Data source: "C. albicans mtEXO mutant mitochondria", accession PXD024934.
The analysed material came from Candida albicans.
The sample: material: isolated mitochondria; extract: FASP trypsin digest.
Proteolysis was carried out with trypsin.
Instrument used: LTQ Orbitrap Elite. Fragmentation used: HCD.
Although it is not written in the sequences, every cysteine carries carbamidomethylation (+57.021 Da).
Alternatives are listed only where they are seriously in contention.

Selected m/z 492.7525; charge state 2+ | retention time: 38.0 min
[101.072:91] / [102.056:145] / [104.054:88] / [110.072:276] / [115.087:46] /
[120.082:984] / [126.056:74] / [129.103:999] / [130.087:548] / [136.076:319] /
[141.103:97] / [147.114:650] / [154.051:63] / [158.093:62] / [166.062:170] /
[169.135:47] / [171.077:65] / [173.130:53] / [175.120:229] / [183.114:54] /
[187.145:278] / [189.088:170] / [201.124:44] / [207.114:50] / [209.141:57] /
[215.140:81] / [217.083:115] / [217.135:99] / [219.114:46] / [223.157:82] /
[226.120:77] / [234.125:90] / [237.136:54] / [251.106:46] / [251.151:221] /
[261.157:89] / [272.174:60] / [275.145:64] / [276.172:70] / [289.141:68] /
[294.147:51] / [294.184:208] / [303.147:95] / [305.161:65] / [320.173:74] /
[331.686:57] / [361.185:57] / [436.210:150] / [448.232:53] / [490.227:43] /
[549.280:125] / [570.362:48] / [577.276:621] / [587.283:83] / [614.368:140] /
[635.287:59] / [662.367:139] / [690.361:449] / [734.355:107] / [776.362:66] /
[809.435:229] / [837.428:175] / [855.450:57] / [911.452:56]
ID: IHVDMQNK
Assignment confidence: 98%
Modifications: none | Mass error: +4.7 ppm | Bonds covered: 5 of 7 | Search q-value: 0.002 | Neutral mass: 983.490 Da | Residues whose order the peaks leave open: D4-Q6
Ion assignments:
101.072 → imm. Q
104.054 → imm. M
110.072 → imm. H
129.103 → y1-H2O
130.087 → y1-NH3
147.114 → y1
223.157 → a2
251.151 → b2
261.157 → y2
436.210 → y7^2+
635.287 → y5
734.355 → y6